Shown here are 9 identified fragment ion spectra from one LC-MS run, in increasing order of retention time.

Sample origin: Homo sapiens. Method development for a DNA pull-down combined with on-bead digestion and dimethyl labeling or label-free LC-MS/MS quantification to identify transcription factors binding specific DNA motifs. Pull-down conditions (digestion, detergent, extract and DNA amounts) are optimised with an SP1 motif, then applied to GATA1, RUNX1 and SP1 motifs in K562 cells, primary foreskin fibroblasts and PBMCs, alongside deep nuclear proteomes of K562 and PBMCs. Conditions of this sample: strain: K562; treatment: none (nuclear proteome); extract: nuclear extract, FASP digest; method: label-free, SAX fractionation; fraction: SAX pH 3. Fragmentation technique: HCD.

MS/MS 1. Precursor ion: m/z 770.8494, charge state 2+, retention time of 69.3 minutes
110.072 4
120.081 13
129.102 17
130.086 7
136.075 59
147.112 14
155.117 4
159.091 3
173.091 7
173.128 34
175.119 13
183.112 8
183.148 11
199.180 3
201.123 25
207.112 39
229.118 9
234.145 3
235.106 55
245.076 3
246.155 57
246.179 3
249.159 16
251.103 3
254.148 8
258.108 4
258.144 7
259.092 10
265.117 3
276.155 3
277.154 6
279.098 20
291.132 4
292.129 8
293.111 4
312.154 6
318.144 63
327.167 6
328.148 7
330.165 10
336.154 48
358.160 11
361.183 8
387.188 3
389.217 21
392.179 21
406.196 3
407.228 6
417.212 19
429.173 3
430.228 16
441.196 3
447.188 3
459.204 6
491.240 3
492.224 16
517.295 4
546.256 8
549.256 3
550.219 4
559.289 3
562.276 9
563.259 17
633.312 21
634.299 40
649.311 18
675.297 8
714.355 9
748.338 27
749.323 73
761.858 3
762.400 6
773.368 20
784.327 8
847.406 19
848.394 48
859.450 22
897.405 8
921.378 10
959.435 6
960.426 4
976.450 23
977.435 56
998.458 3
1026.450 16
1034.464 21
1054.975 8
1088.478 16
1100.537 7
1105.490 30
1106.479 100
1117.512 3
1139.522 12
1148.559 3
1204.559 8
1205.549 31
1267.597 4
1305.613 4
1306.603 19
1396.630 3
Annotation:
| m/z | ion |
|---|---|
| 175.119 | y1 +R |
| 246.155 | y2 +A |
| 361.183 | y3 +N[Deamidated] |
| 492.224 | y4 +M |
| 563.259 | y5 +A |
| 634.299 | y6 +A |
| 749.323 | y7 +D |
| 848.394 | y8 +V |
| 977.435 | y9 +E |
| 1106.479 | y10 +E |
| 1205.549 | y11 +V |
| 1306.603 | y12 +T |
| 235.106 | b2 +YA |
| 336.154 | b3 +T |
| 959.435 | y9-H2O |
| 1088.478 | y10-H2O |
| 318.144 | b3-H2O |
| 417.212 | b4-H2O |
| 546.256 | b5-H2O |
| 675.297 | b6-H2O |
| 960.426 | b9-H2O |
| 207.112 | a2 |
| 173.091 | internal-AT |
| 173.128 | internal-TV-CO |
| 183.112 | internal-TV-H2O |
| 201.123 | internal-TV |
| 229.118 | internal-VE |
| 258.108 | internal-DAA |
| 259.092 | internal-EE |
| 312.154 | internal-TVE-H2O |
| 330.165 | internal-TVE |
| 358.160 | internal-VEE |
| 136.075 | immonium Y |
Leading candidate: YATVEEVDAAMN[Deamidated]AR
ID confidence: high
Formula: C64H101N17O25S; Neutral mass: 1539.684 Da; Residues whose order the peaks leave open: Y1-A2

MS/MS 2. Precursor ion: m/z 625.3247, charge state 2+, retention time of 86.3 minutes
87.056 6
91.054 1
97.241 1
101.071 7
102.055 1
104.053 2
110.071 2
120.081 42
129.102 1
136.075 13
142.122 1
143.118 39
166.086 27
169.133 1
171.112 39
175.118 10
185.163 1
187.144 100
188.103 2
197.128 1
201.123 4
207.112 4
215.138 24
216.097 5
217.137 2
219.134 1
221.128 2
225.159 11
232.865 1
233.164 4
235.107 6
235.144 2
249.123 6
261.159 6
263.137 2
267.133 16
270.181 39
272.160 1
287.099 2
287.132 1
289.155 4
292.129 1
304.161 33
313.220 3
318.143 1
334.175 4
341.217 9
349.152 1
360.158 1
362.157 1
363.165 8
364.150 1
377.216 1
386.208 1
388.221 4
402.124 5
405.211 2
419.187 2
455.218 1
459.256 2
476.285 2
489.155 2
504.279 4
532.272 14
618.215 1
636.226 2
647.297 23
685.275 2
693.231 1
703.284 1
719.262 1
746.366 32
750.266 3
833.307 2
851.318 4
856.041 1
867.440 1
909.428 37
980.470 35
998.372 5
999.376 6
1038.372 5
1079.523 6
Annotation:
| m/z | ion |
|---|---|
| 175.118 | y1 +R |
| 304.161 | y2 +E |
| 419.187 | y3 +D |
| 532.272 | y4 +L |
| 647.297 | y5 +D |
| 746.366 | y6 +V |
| 909.428 | y7 +Y |
| 455.218 | y7(2+) |
| 980.470 | y8 +A |
| 171.112 | b2 +GL |
| 270.181 | b3 +V |
| 341.217 | b4 +A |
| 504.279 | b5 +Y |
| 287.132 | y2-NH3 |
| 143.118 | a2 |
| 313.220 | a4 |
| 476.285 | a5 |
| 207.112 | internal-AY-CO |
| 235.107 | internal-AY |
| 235.144 | internal-YV-CO |
| 263.137 | internal-YV |
| 334.175 | internal-VAY |
| 102.055 | immonium E |
| 136.075 | immonium Y |
Leading candidate: GLVAYVDLDER
ID confidence: high
Formula: C55H88N14O19; Neutral mass: 1248.635 Da; Residues whose order the peaks leave open: G1-L2

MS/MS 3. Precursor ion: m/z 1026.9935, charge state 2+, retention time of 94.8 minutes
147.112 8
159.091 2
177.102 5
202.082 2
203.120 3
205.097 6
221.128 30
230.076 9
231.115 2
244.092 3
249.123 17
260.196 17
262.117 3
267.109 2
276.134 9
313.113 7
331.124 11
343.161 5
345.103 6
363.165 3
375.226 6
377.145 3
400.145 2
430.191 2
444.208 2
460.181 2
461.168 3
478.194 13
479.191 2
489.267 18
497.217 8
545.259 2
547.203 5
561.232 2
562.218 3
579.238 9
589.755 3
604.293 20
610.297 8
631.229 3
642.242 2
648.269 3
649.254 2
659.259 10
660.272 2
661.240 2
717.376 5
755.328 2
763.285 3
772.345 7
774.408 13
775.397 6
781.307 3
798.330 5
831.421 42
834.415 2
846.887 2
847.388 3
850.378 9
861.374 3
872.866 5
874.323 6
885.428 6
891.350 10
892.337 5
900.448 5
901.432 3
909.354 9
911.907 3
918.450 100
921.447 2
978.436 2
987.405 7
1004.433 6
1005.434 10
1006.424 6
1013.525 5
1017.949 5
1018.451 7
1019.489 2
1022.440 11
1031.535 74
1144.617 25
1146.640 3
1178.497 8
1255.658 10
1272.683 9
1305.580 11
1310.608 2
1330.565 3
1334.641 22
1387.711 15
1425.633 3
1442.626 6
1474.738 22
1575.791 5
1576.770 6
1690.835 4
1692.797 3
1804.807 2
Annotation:
| m/z | ion |
|---|---|
| 147.112 | y1 +K |
| 260.196 | y2 +I |
| 375.226 | y3 +D |
| 489.267 | y4 +N |
| 604.293 | y5 +D |
| 717.376 | y6 +I |
| 774.408 | y7 +G |
| 831.421 | y8 +G |
| 918.450 | y9 +S |
| 1031.535 | y10 +I |
| 1144.617 | y11 +I |
| 1272.683 | y12 +Q |
| 1387.711 | y13 +D |
| 1474.738 | y14 +S |
| 1575.791 | y15 +T |
| 249.123 | b2 +TF |
| 363.165 | b3 +N |
| 478.194 | b4 +D |
| 579.238 | b5 +T |
| 781.307 | b7 +SD |
| 909.354 | b8 +Q |
| 1022.440 | b9 +I |
| 900.448 | y9-H2O |
| 901.432 | y9-NH3 |
| 1013.525 | y10-H2O |
| 1255.658 | y12-NH3 |
| 231.115 | b2-H2O |
| 460.181 | b4-H2O |
| 461.168 | b4-NH3 |
| 561.232 | b5-H2O |
| 562.218 | b5-NH3 |
| 648.269 | b6-H2O |
| 649.254 | b6-NH3 |
| 763.285 | b7-H2O |
| 891.350 | b8-H2O |
| 892.337 | b8-NH3 |
| 1004.433 | b9-H2O |
| 221.128 | a2 |
| 202.082 | internal-SGG |
| 230.076 | internal-ND |
| 244.092 | internal-DQ |
| 262.117 | internal-FN |
| 313.113 | internal-NDT-H2O |
| 331.124 | internal-NDT |
| 343.161 | internal-IDN |
| 345.103 | internal-DND |
| 377.145 | internal-FND |
| 444.208 | internal-SDQI |
Leading candidate: TFNDTSDQIISGGIDNDIK
ID confidence: high
Formula: C86H137N23O35; Neutral mass: 2051.972 Da; Residues whose order the peaks leave open: T1-F2

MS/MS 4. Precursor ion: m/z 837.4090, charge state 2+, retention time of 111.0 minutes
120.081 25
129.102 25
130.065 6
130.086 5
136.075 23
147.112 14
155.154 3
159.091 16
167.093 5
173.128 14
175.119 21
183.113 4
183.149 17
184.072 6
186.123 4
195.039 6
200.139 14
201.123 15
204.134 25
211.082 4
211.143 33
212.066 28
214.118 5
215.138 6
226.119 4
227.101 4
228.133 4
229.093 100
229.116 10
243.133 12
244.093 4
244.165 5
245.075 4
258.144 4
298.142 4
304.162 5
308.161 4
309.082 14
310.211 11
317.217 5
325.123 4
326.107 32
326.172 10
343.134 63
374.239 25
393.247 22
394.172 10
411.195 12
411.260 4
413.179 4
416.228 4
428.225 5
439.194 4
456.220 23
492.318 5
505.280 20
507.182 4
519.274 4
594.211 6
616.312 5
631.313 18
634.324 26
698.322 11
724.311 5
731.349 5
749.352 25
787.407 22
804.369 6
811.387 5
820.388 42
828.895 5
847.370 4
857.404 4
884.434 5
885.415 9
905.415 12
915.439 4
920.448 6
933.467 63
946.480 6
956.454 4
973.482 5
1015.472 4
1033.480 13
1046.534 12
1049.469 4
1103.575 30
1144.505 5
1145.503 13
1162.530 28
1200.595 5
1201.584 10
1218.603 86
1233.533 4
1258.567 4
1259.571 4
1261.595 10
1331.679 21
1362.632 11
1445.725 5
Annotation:
| m/z | ion |
|---|---|
| 147.112 | y1 +K |
| 204.134 | y2 +G |
| 317.217 | y3 +L |
| 374.239 | y4 +G |
| 505.280 | y5 +M |
| 634.324 | y6 +E |
| 749.352 | y7 +D |
| 820.388 | y8 +A |
| 933.467 | y9 +L |
| 1103.575 | y11 +GI |
| 1218.603 | y12 +N[Deamidated] |
| 1331.679 | y13 +L |
| 1445.725 | y14 +N |
| 229.093 | b2 +NN |
| 343.134 | b3 +N |
| 456.220 | b4 +L |
| 129.102 | y1-H2O |
| 130.086 | y1-NH3 |
| 186.123 | y2-H2O |
| 616.312 | y6-H2O |
| 1200.595 | y12-H2O |
| 1201.584 | y12-NH3 |
| 211.082 | b2-H2O |
| 212.066 | b2-NH3 |
| 325.123 | b3-H2O |
| 326.107 | b3-NH3 |
| 439.194 | b4-NH3 |
| 428.225 | a4 |
| 828.895 | p-NH3(2+) |
| 200.139 | internal-NL-CO |
| 201.123 | internal-LN[Deamidated]-CO |
| 228.133 | internal-NL |
| 229.116 | internal-LN[Deamidated] |
| 245.075 | internal-DE |
Leading candidate: NNNLN[Deamidated]GILADEMGLGK
ID confidence: high
Formula: C69H116N20O26S; Neutral mass: 1672.803 Da; Residues whose order the peaks leave open: G6-I7

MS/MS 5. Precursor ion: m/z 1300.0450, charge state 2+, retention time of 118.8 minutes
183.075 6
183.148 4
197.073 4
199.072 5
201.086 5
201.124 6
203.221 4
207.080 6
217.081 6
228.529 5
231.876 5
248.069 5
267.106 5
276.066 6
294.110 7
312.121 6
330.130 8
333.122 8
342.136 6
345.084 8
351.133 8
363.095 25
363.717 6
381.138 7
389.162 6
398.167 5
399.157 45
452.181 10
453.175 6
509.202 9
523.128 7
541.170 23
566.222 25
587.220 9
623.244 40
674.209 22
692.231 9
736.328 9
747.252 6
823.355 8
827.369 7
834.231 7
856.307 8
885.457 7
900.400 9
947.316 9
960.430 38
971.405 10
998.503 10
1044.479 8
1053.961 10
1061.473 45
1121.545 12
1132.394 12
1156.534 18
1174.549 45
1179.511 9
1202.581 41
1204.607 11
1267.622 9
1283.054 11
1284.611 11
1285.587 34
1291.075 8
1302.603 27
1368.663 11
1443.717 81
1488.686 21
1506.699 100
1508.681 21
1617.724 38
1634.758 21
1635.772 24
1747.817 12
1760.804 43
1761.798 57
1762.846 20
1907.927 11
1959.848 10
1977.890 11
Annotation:
| m/z | ion |
|---|---|
| 207.080 | y2 +GM |
| 294.110 | y3 +S |
| 351.133 | y4 +G |
| 452.181 | y5 +T |
| 509.202 | y6 +G |
| 566.222 | y7 +G |
| 623.244 | y8 +G |
| 736.328 | y9 +L |
| 823.355 | y10 +S |
| 960.430 | y11 +H |
| 1061.473 | y12 +T |
| 1174.549 | y13 +L |
| 1302.603 | y14 +Q |
| 1506.699 | y16 +GF |
| 1634.758 | y17 +Q |
| 1747.817 | y18 +L |
| 201.086 | b2 +EA |
| 330.130 | b3 +E |
| 333.122 | y4-H2O |
| 1156.534 | y13-H2O |
| 1284.611 | y14-H2O |
| 1285.587 | y14-NH3 |
| 1488.686 | y16-H2O |
| 1617.724 | y17-NH3 |
| 183.075 | b2-H2O |
| 312.121 | b3-H2O |
| 674.209 | b6-H2O |
| 834.231 | b7-H2O |
| 947.316 | b8-H2O |
| 1132.394 | b10-H2O |
| 199.072 | internal-ES-H2O |
| 201.124 | internal-SL |
| 217.081 | internal-ES |
| 248.069 | internal-SC[Carbamidomethyl] |
| 276.066 | internal-C[Carbamidomethyl]D |
| 345.084 | internal-SC[Carbamidomethyl]D-H2O |
| 363.095 | internal-SC[Carbamidomethyl]D |
| 523.128 | internal-SC[Carbamidomethyl]DC[Carbamidomethyl] |
| 1635.772 | y17 M+1 |
Leading candidate: EAESC[Carbamidomethyl]DC[Carbamidomethyl]LQGFQLTHSLGGGTGSGM
ID confidence: high
Formula: C104H163N31O41S3; Neutral mass: 2598.075 Da; Residues whose order the peaks leave open: E1-A2, S4-C7, G10-F11, G24-M25

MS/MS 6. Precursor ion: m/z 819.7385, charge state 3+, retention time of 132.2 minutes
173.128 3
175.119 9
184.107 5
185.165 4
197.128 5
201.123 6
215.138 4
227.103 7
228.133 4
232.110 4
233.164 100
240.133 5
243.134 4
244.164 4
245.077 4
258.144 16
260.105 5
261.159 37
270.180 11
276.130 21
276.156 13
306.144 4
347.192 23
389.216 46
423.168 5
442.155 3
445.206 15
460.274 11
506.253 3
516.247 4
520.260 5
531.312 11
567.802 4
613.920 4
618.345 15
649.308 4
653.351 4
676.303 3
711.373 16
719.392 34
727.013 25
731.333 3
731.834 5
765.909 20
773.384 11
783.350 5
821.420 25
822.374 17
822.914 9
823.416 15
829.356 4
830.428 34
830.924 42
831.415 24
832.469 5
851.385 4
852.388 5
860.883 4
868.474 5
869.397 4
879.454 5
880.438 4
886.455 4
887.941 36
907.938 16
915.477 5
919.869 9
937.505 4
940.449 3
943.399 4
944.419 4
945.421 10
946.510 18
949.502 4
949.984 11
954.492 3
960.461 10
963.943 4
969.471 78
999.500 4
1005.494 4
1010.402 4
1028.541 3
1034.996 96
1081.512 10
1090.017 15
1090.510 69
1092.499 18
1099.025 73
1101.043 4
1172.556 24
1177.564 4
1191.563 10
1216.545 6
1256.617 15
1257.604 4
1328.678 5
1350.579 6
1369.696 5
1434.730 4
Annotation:
| m/z | ion |
|---|---|
| 276.156 | y2 +EK |
| 347.192 | y3 +A |
| 460.274 | y4 +L |
| 531.312 | y5 +A |
| 618.345 | y6 +S |
| 719.392 | y7 +T |
| 832.469 | y8 +I |
| 946.510 | y9 +N |
| 765.909 | y14(2+) |
| 830.428 | y15(2+) +E |
| 887.941 | y16(2+) +D |
| 969.471 | y17(2+) +Y |
| 1034.996 | y18(2+) +M |
| 1099.025 | y19(2+) +Q |
| 1172.556 | y20(2+) +F |
| 261.159 | b2 +IF |
| 389.216 | b3 +Q |
| 520.260 | b4 +M |
| 963.943 | b16(2+) |
| 258.144 | y2-H2O |
| 821.420 | y15-H2O(2+) |
| 960.461 | y17-H2O(2+) |
| 1090.017 | y19-H2O(2+) |
| 1090.510 | y19-NH3(2+) |
| 233.164 | a2 |
| 197.128 | internal-IT-H2O |
| 215.138 | internal-IT |
| 228.133 | internal-IN |
| 232.110 | internal-QM-CO |
| 243.134 | internal-EI |
| 245.077 | internal-DE |
| 260.105 | internal-QM |
| 423.168 | internal-QMY |
| 830.924 | y15(2+) M+1 |
Leading candidate: IFQMYDEGEREINITSALAEK
ID confidence: high
Formula: C107H169N27O37S; Neutral mass: 2456.194 Da; Residues whose order the peaks leave open: G8-I12, E20-K21

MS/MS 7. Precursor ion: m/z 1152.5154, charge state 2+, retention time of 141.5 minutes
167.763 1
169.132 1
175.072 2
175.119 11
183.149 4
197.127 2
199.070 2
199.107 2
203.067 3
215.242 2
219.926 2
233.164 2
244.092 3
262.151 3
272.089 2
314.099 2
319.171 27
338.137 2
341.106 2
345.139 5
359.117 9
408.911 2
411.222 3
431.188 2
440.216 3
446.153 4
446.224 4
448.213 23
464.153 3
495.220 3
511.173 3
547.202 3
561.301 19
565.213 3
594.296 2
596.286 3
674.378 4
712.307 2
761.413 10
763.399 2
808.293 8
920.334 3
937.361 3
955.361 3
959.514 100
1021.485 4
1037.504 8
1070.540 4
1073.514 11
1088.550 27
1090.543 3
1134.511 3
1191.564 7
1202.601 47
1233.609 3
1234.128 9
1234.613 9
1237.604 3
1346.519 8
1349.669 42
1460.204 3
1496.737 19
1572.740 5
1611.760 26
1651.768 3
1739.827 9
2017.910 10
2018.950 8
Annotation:
| m/z | ion |
|---|---|
| 175.119 | y1 +R |
| 262.151 | y2 +S |
| 319.171 | y3 +G |
| 448.213 | y4 +E |
| 561.301 | y5 +L |
| 674.378 | y6 +L |
| 761.413 | y7 +S |
| 959.514 | y9 +PT |
| 1088.550 | y10 +E |
| 1202.601 | y11 +N |
| 1349.669 | y12 +F |
| 1496.737 | y13 +F |
| 1611.760 | y14 +D |
| 1739.827 | y15 +Q |
| 203.067 | b2 +SD |
| 565.213 | b6 |
| 808.293 | b8 +QD |
| 955.361 | b9 +F |
| 431.188 | y4-NH3 |
| 1070.540 | y10-H2O |
| 272.089 | b3-H2O |
| 359.117 | b4-H2O |
| 446.153 | b5-H2O |
| 547.202 | b6-H2O |
| 937.361 | b9-H2O |
| 175.072 | a2 |
| 199.107 | internal-PT |
| 244.092 | internal-QD |
| 345.139 | internal-TQD |
Leading candidate: SDSSSTQDFFNEPTSLLEGSR
ID confidence: high
Formula: C96H146N26O40; Neutral mass: 2303.016 Da; Residues whose order the peaks leave open: S1-D2, S3-T6, P13-T14

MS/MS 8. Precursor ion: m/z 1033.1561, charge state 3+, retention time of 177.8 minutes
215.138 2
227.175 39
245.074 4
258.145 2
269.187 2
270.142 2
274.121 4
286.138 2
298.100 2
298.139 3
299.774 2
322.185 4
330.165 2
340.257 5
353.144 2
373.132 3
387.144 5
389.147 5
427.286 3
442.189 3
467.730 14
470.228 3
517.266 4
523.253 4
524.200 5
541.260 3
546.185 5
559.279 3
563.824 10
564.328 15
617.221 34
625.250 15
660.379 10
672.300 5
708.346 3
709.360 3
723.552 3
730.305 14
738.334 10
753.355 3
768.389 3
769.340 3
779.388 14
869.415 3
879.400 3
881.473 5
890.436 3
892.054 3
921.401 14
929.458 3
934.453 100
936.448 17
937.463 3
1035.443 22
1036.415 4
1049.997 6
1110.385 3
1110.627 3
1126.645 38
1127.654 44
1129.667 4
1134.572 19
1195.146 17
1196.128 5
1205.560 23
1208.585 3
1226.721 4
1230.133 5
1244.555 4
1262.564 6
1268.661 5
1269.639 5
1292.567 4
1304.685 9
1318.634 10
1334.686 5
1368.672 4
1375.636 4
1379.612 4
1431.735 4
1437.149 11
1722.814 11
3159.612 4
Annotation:
| m/z | ion |
|---|---|
| 387.144 | y3 +C[Carbamidomethyl]AH |
| 524.200 | y4 +H |
| 625.250 | y5 +T |
| 738.334 | y6 +I |
| 934.453 | y8 +PV |
| 467.730 | y8(2+) |
| 517.266 | y9(2+) +V |
| 1134.572 | y10 +T |
| 1334.686 | y12 +SL |
| 1722.814 | y15 +C[Carbamidomethyl]LD |
| 1292.567 | y23(2+) |
| 1379.612 | y25(2+) +SS |
| 227.175 | b2 +LI |
| 340.257 | b3 +L |
| 427.286 | b4 +S |
| 1262.564 | b12 |
| 1375.636 | b13 +I |
| 1244.555 | b12-H2O |
| 389.147 | internal-C[Carbamidomethyl]LD |
| 708.346 | internal-PVITHC[Carbamidomethyl] |
Leading candidate: LILSSGSDEEC[Carbamidomethyl]AIC[Carbamidomethyl]LDSLTVPVITHC[Carbamidomethyl]AH
ID confidence: high
Formula: C130H213N35O46S3; Neutral mass: 3096.446 Da; Residues whose order the peaks leave open: G6-A12, C14-D16, S17-L18, P21-V22, C26-H28

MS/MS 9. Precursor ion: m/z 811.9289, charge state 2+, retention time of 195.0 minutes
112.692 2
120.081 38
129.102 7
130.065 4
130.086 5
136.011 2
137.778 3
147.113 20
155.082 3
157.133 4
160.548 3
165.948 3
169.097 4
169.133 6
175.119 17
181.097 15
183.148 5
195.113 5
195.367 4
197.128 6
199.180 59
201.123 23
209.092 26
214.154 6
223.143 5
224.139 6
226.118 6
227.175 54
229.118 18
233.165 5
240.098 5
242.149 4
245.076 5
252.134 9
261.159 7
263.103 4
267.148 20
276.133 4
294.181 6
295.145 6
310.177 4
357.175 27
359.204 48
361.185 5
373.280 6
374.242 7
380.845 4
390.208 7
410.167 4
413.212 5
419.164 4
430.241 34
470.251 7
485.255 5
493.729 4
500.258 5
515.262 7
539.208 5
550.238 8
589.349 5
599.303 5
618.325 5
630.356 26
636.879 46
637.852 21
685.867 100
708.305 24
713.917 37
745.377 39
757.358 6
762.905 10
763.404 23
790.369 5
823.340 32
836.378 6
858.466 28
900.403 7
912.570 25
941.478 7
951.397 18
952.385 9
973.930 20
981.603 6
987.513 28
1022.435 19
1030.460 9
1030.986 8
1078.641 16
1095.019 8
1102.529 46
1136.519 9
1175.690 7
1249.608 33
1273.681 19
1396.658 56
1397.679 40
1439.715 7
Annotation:
| m/z | ion |
|---|---|
| 175.119 | y1 +R |
| 359.204 | y3 +PS |
| 430.241 | y4 +A |
| 630.356 | y6 +SL |
| 745.377 | y7 +D |
| 858.466 | y8 +L |
| 987.513 | y9 +E |
| 1102.529 | y10 +D |
| 1249.608 | y11 +F |
| 1396.658 | y12 +F |
| 227.175 | b2 +II |
| 374.242 | b3 +F |
| 413.212 | y4-NH3 |
| 485.255 | y9-H2O(2+) |
| 618.325 | b5-H2O |
| 199.180 | a2 |
| 120.081 | immonium F |
Leading candidate: IIFFDELDSLAPSR
ID confidence: fairly high
Formula: C75H115N17O23; Neutral mass: 1621.843 Da; Residues whose order the peaks leave open: S9-L10, P12-S13